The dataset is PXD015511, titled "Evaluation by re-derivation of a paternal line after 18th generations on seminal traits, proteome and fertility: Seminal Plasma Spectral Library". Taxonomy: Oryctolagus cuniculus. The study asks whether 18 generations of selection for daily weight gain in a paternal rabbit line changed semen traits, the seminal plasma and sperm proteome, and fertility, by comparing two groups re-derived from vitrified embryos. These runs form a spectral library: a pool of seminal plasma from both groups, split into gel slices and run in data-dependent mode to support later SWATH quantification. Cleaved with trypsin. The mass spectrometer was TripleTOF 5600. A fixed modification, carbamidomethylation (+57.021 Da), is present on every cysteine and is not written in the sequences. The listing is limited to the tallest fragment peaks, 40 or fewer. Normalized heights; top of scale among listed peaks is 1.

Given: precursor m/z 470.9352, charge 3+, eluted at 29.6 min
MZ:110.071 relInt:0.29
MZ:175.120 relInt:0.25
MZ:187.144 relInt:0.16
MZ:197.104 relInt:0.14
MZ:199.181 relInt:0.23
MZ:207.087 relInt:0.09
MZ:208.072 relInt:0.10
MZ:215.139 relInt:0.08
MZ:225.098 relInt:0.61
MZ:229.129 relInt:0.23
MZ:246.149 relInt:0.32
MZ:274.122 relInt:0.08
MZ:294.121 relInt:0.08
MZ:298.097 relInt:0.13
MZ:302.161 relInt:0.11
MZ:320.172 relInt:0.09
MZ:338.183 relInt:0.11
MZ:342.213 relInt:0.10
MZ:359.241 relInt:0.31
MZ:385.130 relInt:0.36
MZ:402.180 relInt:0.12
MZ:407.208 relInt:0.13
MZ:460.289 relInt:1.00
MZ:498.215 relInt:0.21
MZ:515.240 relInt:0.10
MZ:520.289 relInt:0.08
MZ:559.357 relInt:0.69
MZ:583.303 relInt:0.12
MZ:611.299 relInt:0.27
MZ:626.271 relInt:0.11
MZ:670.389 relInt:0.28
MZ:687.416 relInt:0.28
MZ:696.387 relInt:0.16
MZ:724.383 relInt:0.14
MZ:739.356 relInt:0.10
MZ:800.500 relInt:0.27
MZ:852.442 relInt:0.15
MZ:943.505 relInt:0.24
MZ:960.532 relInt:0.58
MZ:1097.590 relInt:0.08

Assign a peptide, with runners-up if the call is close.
{"LLSHCLQVTLAR": "99%"}

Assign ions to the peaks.
175.120 (y1), 359.241 (y3), 460.289 (y4), 559.357 (y5), 687.416 (y6), 800.500 (y7), 960.532 (y8), 1097.590 (y9), 611.299 (b5), 724.383 (b6), 852.442 (b7), 229.129 (y2-NH3), 342.213 (y3-NH3), 670.389 (y6-NH3), 943.505 (y8-NH3), 199.181 (a2), 583.303 (a5), 696.387 (a6), 187.144 (int. TL-CO), 197.104 (int. SH-CO), 207.087 (int. SH-H2O), 215.139 (int. TL), 225.098 (int. SH), 274.122 (int. CL), 298.097 (int. HC), 320.172 (int. LSH-H2O), 338.183 (int. LSH), 385.130 (int. SHC), 402.180 (int. CLQ), 498.215 (int. LSHC), 110.071 (imm. H)

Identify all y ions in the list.
y1, y3, y4, y5, y6, y7, y8 and y9.

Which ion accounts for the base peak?
m/z 460.289 is assigned as y4, that is, the last 4 residues (TLAR), charge 1+.

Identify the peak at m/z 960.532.
The peak at m/z 960.532 is the ion y8, which here means the last 8 residues (CLQVTLAR), charge 1+.